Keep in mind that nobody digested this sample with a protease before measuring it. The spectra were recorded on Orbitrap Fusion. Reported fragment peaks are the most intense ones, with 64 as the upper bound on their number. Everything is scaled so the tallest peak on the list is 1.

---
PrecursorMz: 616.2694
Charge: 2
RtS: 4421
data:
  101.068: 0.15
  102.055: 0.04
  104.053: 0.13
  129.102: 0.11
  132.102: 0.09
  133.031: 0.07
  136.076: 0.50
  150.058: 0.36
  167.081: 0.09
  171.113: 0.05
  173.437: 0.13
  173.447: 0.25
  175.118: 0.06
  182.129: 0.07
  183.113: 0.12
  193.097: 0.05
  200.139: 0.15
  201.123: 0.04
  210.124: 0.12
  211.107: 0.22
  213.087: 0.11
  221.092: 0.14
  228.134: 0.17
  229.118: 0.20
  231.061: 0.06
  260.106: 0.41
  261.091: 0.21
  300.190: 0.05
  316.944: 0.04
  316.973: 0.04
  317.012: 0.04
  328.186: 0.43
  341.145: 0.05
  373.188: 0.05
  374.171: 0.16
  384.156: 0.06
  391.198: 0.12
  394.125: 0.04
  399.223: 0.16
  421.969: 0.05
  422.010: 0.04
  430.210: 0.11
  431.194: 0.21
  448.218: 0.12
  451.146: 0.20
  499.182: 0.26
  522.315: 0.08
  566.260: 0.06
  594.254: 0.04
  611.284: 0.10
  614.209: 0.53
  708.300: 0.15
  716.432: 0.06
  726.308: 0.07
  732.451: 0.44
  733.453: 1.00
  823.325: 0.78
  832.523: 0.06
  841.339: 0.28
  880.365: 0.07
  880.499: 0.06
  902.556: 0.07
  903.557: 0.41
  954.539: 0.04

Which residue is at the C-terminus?
Methionine, i.e. M.

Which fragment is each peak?
150.058 (y(1) +M), 228.134 (b(2) +QV), 391.198 (b(3) +Y), 448.218 (b(4) +G), 611.284 (b(5) +Y), 726.308 (b(6) +D), 841.339 (b(7) +D), 260.106 (y(2)-H2O), 261.091 (y(2)-NH3), 210.124 (b(2)-H2O), 211.107 (b(2)-NH3), 373.188 (b(3)-H2O), 374.171 (b(3)-NH3), 430.210 (b(4)-H2O), 431.194 (b(4)-NH3), 594.254 (b(5)-NH3), 708.300 (b(6)-H2O), 823.325 (b(7)-H2O), 200.139 (a(2)), 384.156 (internal-YGY), 394.125 (internal-YDD), 451.146 (internal-GYDD), 499.182 (internal-YGYD), 104.053 (imm. M), 136.076 (imm. Y)

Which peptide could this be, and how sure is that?
QVYGYDDLQM
Chance of being right: 99%